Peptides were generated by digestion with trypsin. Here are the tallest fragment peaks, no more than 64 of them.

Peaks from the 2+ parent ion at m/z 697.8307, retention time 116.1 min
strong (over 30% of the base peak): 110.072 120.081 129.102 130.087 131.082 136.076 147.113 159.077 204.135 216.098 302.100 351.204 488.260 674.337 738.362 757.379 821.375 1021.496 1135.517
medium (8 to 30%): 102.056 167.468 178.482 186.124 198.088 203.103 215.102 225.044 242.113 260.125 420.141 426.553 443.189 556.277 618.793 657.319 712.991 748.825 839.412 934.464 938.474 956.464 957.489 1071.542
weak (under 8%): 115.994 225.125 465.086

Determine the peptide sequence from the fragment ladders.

The precursor at m/z 697.8307, charge 2+, has a neutral mass of 1393.647 Da.

y ions in order from the C-terminus, measured from water plus a proton (19.018):
y1 147.113: +128.095 = K
y2 204.135: +57.022 = G
y3 351.204: +147.069 = F
y4 488.260: +137.056 = H
y5 674.337: +186.077 = W
y6 821.375: +147.038 = M(+15.99)
y7 934.464: +113.089 = L/I
y8 1021.496: +87.032 = S
Delta (MH+ - last y): 373.16 = residues left unassigned

b ladder from the N-terminus, baseline proton = 1.007:
b2 159.077: +158.070 = possibly A + S, or G + T (order not shown)
b3 260.125: +101.048 = T

From b 260.125, y 1021.496 and the neutral mass: 114.04 = N

The steps fix [158.070]TNSLM(ox)WHFGK, where a mass stands for residues that they leave open. Leu and Ile weigh the same, so both are written L.

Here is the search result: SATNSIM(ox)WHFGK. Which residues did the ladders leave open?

Gap 158.070 -> SA (158.069)
Calculated mass 1393.645 Da; observed 1393.647 Da.

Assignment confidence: 0.99
Matched peaks: imm. H (110.072); imm. F (120.081); y1-H2O (129.102); y1-NH3 (130.087); a2 (131.082); y1 (147.113); b2 (159.077); y2-H2O (186.124); int TN-H2O (198.088); y2 (204.135); int TN (216.098); b3-H2O (242.113); b3 (260.125); y3 (351.204); b5-H2O (443.189); y4 (488.260); b6-H2O (556.277); y10(2+) (618.793); y5-NH3 (657.319); y5 (674.337); y6-CH4SO (757.379); y6 (821.375); y7 (934.464); y8 (1021.496); y9-CH4SO (1071.542)